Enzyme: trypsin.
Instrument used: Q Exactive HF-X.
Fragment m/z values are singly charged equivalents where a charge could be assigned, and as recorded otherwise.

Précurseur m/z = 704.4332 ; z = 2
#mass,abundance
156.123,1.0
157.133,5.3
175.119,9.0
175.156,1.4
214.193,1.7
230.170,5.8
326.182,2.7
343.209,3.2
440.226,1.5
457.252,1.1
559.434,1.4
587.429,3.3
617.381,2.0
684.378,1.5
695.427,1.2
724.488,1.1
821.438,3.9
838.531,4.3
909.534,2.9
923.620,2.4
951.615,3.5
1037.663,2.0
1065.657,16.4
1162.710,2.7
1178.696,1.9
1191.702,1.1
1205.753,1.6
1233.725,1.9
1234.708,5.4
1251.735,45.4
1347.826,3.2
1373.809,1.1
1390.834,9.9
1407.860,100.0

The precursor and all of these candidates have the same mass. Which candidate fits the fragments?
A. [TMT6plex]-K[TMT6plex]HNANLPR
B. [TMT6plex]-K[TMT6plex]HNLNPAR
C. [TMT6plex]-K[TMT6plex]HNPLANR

Option: B; peptide: [TMT6plex]-K[TMT6plex]HNLNPAR.

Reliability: 99%
Assigned peaks: 175.119 (y1); 230.170 (cleaved tag); 326.182 (y3-NH3); 343.209 (y3); 440.226 (y4-NH3); 457.252 (y4); 559.434 (a1); 587.429 (b1); 617.381 (b7++); 684.378 (y6); 695.427 (parent-H2O++); 724.488 (b2); 821.438 (y7); 838.531 (b3); 923.620 (a4); 951.615 (b4); 1037.663 (a5); 1065.657 (b5); 1162.710 (b6); 1407.860 (parent)